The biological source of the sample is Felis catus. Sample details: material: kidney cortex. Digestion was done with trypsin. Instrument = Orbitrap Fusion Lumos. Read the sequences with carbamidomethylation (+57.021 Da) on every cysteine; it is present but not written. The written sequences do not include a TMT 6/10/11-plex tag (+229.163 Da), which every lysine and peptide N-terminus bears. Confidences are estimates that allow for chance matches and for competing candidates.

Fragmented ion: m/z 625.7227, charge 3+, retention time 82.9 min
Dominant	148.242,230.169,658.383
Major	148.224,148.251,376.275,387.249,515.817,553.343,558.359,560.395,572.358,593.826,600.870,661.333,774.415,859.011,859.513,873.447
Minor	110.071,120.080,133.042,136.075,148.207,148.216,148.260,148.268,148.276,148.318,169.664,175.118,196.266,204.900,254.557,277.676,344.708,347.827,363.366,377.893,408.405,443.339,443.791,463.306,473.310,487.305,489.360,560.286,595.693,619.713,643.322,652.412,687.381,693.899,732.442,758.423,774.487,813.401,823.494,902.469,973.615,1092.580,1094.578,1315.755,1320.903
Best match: GKELSGLGN[+0.9840]ALK
How sure: almost certain
Modifications: deamidation on N9
Chemical formula: C75[13C]12H150N17[15N]3O24
Calculated monoisotopic mass: 1874.1445 Da
Error: +0.9 ppm
Intensity explained: 37%
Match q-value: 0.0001
Protein match: Very long-chain specific acyl-CoA dehydrogenase, mitochondrial (ACADVL, A0ABI7XNW4)
Residues: 509-520
Residues whose order the peaks leave open: G1-E3
Matched peaks: 376.275 is y1, 489.360 is y2, 560.395 is y3, 732.442 is y5, 387.249 is b3++, 443.791 is b4++, 973.615 is b5, 487.305 is b5++, 515.817 is b6++, 572.358 is b7++, 600.870 is b8++, 1315.755 is b9, 658.383 is b9++, 693.899 is b10++, 619.713 is precursor-H2O+++, 230.169 is tag ion